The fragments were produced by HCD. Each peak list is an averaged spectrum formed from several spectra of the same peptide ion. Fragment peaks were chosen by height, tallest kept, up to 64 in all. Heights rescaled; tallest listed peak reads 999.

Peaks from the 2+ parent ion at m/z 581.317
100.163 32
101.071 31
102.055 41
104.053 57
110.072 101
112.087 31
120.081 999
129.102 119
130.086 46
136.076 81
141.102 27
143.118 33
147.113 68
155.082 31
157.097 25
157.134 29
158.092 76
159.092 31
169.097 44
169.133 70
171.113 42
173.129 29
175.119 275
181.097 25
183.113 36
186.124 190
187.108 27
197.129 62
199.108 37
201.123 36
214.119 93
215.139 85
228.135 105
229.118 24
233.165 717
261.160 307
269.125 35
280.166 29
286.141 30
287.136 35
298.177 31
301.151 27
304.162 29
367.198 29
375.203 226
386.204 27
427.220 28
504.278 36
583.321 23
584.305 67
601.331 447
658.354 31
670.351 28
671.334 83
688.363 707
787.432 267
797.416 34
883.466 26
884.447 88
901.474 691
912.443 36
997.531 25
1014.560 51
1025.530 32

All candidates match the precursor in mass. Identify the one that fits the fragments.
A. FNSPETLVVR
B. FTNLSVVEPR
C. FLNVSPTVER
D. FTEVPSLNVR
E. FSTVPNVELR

Option C.

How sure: secure, 99%
Interpreted peaks: 102.06 (immonium E), 112.09 (immonium R-NH3), 120.08 (immonium F), 158.09 (y1-NH3), 169.10 (int(VS-H2O)), 171.11 (int(PT-CO)), 173.13 (int(TV-CO)), 175.12 (y1), 181.10 (int(PT-H2O)), 183.11 (int(TV-H2O)), 186.12 (int(NV-CO)), 187.11 (int(VS)), 199.11 (int(PT)), 201.12 (int(TV)), 214.12 (int(NV)), 228.14 (int(LN)), 229.12 (int(VE)), 233.17 (a2), 261.16 (b2), 280.17 (int(PTV-H2O)), 286.14 (int(SPT)), 287.14 (y2-NH3), 298.18 (int(PTV)), 301.15 (int(NVS)), 304.16 (y2), 375.20 (b3), 386.20 (y3-NH3), 427.22 (int(PTVE)), 504.28 (y4), 583.32 (y5-H2O), 584.31 (y5-NH3), 601.33 (y5), 658.35 (b6), 670.35 (y6-H2O), 671.33 (y6-NH3), 688.36 (y6), 787.43 (y7), 883.47 (y8-H2O), 884.45 (y8-NH3), 901.47 (y8), 997.53 (y9-NH3), 1014.56 (y9)